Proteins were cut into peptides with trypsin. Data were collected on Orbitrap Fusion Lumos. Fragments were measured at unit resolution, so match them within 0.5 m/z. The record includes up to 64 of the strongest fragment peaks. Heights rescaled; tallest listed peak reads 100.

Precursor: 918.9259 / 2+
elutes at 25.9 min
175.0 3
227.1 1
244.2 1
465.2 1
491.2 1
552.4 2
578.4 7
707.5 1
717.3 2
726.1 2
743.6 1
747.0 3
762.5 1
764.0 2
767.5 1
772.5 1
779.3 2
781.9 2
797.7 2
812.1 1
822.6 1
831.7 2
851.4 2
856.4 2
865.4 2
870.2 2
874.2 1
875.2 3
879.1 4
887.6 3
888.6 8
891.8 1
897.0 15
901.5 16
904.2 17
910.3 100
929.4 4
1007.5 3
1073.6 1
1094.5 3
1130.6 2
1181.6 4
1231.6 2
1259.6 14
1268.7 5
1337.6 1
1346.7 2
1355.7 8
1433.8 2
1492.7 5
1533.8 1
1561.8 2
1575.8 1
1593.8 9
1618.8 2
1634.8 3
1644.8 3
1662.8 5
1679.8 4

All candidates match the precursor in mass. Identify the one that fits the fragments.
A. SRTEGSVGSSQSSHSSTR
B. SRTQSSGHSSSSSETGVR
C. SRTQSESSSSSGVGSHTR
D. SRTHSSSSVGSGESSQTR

Selected: D, SRTHSSSSVGSGESSQTR. Counting the matched b and y ions gives 11 for A, 11 for B, 13 for C and 29 for D.

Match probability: 0.99
Fragment matches: 175.0 y1, 227.1 b2-NH3, 244.2 b2, 465.2 b4-NH3, 491.2 y4, 578.4 y5, 747.0 y15++, 797.7 y16++, 851.4 y8, 901.5 a9, 910.3 prec-H2O++, 929.4 b9, 1007.5 y10, 1094.5 y11, 1130.6 b12, 1181.6 y12, 1259.6 b13, 1268.7 y13, 1346.7 b14, 1355.7 y14, 1492.7 y15, 1593.8 y16, 1634.8 a17, 1644.8 b17-H2O, 1662.8 b17